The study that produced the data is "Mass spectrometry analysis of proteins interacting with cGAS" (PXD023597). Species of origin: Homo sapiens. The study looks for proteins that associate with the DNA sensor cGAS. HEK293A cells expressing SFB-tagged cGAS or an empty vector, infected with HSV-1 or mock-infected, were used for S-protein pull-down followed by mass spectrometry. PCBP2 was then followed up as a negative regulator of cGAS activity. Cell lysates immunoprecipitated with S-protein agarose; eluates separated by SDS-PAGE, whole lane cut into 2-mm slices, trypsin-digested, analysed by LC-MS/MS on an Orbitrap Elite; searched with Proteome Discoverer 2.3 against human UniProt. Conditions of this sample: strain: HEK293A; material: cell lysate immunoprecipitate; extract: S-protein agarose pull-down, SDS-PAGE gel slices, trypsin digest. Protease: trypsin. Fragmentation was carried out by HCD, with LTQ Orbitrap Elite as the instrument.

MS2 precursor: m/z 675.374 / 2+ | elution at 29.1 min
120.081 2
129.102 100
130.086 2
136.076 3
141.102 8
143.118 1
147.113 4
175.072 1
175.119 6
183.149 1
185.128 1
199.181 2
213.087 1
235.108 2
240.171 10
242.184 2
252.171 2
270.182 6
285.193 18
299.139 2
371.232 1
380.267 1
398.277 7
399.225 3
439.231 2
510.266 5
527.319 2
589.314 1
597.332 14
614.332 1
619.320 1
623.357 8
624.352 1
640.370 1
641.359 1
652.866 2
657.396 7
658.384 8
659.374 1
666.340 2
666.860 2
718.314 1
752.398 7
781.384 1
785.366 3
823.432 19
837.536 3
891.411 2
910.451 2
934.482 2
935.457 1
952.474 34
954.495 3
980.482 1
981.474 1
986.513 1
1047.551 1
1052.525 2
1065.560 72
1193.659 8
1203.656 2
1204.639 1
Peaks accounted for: 129.102 = a1; 136.076 = imm(Y); 175.119 = y1; 185.128 = internal IA; 285.193 = b2; 371.232 = internal KLE; 380.267 = b3-H2O; 398.277 = b3; 439.231 = y3; 510.266 = y4; 527.319 = b4; 597.332 = y10²⁺; 623.357 = y5; 666.860 = prec-NH3²⁺; 752.398 = y6; 823.432 = y7; 935.457 = y8-NH3; 952.474 = y8; 1047.551 = y9-H2O; 1065.560 = y9; 1193.659 = y10
First choice: [Carbamidomethyl]-VKLEAEIATYR (probable)
Modified residues: carbamidomethylation on the N-terminus
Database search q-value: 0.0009
Precursor neutral mass: 1348.733 Da
Stretches of unproven order: T9-Y10